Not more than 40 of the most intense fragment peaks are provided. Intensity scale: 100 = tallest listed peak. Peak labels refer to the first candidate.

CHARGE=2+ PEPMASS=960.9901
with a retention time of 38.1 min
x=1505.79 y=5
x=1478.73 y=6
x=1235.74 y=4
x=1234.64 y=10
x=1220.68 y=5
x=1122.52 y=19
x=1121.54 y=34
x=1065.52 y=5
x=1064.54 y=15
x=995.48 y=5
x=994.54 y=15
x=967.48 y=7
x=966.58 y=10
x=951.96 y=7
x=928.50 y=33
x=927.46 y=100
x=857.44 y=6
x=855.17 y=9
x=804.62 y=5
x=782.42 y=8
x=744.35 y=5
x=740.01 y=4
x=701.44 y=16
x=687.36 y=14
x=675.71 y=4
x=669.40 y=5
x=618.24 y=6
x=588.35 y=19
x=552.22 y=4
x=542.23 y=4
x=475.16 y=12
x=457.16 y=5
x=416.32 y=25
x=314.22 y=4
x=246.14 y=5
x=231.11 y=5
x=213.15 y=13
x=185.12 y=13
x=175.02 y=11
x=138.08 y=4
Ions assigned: y1 +R = 175.02 | y2 +A = 246.14 | y4 +AV = 416.32 | y6 +GD = 588.35 | y7 +I = 701.44 | y9 +PE = 927.46 | y10 +H = 1064.54 | y11 +G = 1121.54 | y12 +I = 1234.64 | y14 +ED = 1478.73 | y14++ = 740.01 | y15++ +E = 804.62 | y16++ +T = 855.17 | b2 +VL = 213.15 | b3 +T = 314.22 | b6 +EED = 687.36 | b8 +IG = 857.44 | b9 +H = 994.54 | b11 +PE = 1220.68 | b14 +IGD = 1505.79 | y11-H2O++ = 552.22 | b6-H2O = 669.40 | b7-H2O = 782.42 | a2 = 185.12 | a9 = 966.58 | p-H2O++ = 951.96 | y9 isotope = 928.50 | b9 isotope = 995.48 | y10 isotope = 1065.52 | y11 isotope = 1122.52 | y12 isotope = 1235.74
Top hit: VLTEEDIGHPEIGDAVAR (0.99)
Mods: none | Chemical formula: C82H133N23O30 | Calculated monoisotopic mass: 1919.9589 Da | Explained intensity: 89% | Bonds covered: 12 of 17 | Protein: Farnesyl pyrophosphate synthase (A0A480M7E5) | Residues: 95-112 | Taxon: Sus scrofa | Residues the ladder does not order: V1-L2, E5-D6, P10-E11, G13-D14, A15-V16

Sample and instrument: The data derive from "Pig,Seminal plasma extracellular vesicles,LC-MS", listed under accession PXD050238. Sample origin: Sus scrofa domesticus. Experimental condition: strain: Yorkshire; material: seminal plasma extracellular vesicles; extract: ultracentrifugation-isolated vesicles, urea lysis, FASP trypsin digest. The protease here was trypsin. Setup: Orbitrap Fusion, HCD. Expect fragment mass errors of up to 0.5 m/z.